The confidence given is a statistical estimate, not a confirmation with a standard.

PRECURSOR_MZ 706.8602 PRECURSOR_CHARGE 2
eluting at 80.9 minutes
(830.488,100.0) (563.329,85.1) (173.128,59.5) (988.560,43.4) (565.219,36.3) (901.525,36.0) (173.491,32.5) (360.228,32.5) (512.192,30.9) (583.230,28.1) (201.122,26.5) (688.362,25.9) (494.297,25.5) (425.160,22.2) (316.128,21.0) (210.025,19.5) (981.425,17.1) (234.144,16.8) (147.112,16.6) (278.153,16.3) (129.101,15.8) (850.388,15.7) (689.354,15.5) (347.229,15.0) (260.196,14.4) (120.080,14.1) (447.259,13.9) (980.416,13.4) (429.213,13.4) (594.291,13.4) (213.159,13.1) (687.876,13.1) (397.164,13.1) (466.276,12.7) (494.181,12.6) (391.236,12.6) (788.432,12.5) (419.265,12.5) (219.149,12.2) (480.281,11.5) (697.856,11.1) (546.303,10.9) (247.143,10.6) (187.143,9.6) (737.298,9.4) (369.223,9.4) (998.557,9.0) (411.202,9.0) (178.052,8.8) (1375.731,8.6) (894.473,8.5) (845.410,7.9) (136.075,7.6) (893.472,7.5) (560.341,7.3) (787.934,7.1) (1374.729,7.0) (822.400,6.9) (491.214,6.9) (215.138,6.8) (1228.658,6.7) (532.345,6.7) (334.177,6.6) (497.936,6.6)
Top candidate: (+42.01)-MNHSAPGIPPPPR (99%)
Modified residues: acetylation on the N-terminus
Chemical formula: C62H97N19O17S
Calculated monoisotopic mass: 1411.7031 Da
Matched intensity: 41%
Bonds covered: 7 of 12
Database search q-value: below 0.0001
From protein: Interferon regulatory factor 5 (Irf5, P56477)
Precursor neutral mass: 1411.706 Da
Stretches of unproven order: M1-H3, P6-G7, P11-R13
Ion assignments: 369.223 (y3+); 397.164 (a3+); 425.160 (b3+); 466.276 (y4+); 494.181 (b4-H2O+); 512.192 (b4+); 546.303 (y5-NH3+); 563.329 (y5+); 565.219 (b5-H2O+); 583.230 (b5+); 697.856 (precursor-H2O++); 737.298 (b7+); 830.488 (y8+); 850.388 (b8+); 901.525 (y9+); 988.560 (y10+)

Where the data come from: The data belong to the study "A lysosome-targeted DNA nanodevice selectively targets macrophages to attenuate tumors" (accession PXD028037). Species sampled: Mus musculus. The study asks why tumor-associated macrophages cross-present antigens poorly, linking this to hyperactive lysosomal cysteine protease activity, and tests a lysosome-targeted DNA nanodevice (E64-DNA) that inhibits these proteases in mouse tumor models. Proteomics compared whole-cell lysates of M1 and M2 bone marrow-derived macrophages and sorted M1-like and M2-like tumor-associated macrophages. Proteins were cut into peptides with trypsin. Precursors were fragmented using HCD; instrument: Orbitrap Fusion Lumos.